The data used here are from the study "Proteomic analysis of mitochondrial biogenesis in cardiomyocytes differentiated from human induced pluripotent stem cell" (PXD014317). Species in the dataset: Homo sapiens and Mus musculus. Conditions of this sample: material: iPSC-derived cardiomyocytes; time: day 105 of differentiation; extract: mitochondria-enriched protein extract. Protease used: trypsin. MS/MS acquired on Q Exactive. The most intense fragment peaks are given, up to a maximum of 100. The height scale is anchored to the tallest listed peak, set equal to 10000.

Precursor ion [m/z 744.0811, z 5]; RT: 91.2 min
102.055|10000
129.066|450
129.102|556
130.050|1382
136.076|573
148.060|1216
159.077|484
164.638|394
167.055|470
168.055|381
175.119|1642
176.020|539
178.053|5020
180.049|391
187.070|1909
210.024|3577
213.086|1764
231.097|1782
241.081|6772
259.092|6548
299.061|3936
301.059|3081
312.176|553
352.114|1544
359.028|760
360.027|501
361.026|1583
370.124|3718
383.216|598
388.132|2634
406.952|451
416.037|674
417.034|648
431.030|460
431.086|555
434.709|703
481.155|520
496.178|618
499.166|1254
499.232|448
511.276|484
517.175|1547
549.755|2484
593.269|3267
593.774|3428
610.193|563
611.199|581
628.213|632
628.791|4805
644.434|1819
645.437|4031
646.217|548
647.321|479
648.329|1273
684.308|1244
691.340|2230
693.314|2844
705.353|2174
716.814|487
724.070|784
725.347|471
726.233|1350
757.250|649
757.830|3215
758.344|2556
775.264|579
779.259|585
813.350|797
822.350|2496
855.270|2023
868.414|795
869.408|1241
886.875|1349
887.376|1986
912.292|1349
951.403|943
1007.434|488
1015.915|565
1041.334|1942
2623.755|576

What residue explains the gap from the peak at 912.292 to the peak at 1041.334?
Delta = 129.042; match: glutamate (E) (residue mass 129.043).

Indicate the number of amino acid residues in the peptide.
A total of 32 residues.

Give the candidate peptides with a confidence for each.
GHDGEDDEGEEEEEEEEEEEEASTEYGHQAHR (secure, 99%)

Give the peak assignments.
- E immonium, 102.055
- Y immonium, 136.076
- y_1, 175.119
- y_2, 312.176
- internal-EEE-H2O, 370.124
- y_3, 383.216
- internal-EEE, 388.132
- y_7^2, 434.709
- b_5, 496.178
- y_8^2, 499.232
- y_4, 511.276
- internal-EEEE, 517.175
- y_9^2, 549.755
- y_10^2, 593.269
- y_10^2 13C, 593.774
- b_6, 611.199
- y_11^2, 628.791
- y_5, 648.329
- y_12-H2O^2, 684.308
- y_12^2, 693.314
- y_6, 705.353
- b_7, 726.233
- y_13^2, 757.830
- b_14^2, 779.259
- y_14-H2O^2, 813.350
- y_14^2, 822.350
- b_8, 855.270
- y_7, 868.414
- y_15^2, 886.875
- y_15^2 13C, 887.376
- b_9, 912.292
- y_16^2, 951.403
- y_17^2, 1015.915
- b_10, 1041.334